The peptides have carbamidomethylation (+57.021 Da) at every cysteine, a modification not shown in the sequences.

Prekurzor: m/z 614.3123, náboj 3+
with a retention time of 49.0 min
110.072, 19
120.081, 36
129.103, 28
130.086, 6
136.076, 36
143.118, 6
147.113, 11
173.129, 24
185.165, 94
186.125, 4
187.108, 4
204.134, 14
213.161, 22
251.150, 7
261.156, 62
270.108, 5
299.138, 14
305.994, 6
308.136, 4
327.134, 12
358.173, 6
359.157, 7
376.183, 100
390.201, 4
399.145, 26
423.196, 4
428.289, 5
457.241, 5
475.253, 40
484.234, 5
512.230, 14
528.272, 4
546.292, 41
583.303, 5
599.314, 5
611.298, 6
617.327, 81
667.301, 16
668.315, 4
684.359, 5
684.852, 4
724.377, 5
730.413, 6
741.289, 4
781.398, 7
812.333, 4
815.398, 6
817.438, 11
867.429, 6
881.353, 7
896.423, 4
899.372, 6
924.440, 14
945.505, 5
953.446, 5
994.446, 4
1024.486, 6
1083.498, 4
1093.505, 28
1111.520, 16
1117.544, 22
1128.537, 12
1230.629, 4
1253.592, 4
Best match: IVTCHLGN[Deamidated]GASIAAVDGGK
Assignment confidence: firm
Alternatives: none close
Calculated monoisotopic mass: 1839.9149 Da | Bond coverage: 16 of 18 | From protein: Acetate kinase (ackA, Q18B36) | Taxon: Clostridioides difficile | Neutral mass: 1839.915 Da
Fragment matches:
376.183 y4
185.165 a2
617.327 y7
261.156 y3
546.292 y6
475.253 y5
1093.505 b11-H2O
129.103 y1-H2O
399.145 internal TCH
213.161 b2
1117.544 y13
110.072 imm H
1111.520 b11
204.134 y2
512.230 internal TCHL
147.113 y1
817.438 y9
781.398 b7
251.150 internal HL
359.157 y4-NH3
130.086 y1-NH3
358.173 y4-H2O
611.298 b5
1024.486 b10
730.413 y8
599.314 y7-H2O
724.377 b6
684.359 y15(2+)
945.505 y11
953.446 b9
583.303 a5
457.241 y5-H2O
1230.629 y14
186.125 y2-H2O
187.108 y2-NH3
896.423 b8
528.272 y6-H2O
423.196 internal HLGN[Deamidated]

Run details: The sample was taken from Clostridioides difficile 630. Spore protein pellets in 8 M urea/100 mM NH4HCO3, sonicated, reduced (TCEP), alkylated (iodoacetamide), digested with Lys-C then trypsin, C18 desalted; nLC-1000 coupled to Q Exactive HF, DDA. Proteins were digested with trypsin. Tandem mass spectra were obtained on Q Exactive HF by means of HCD fragmentation.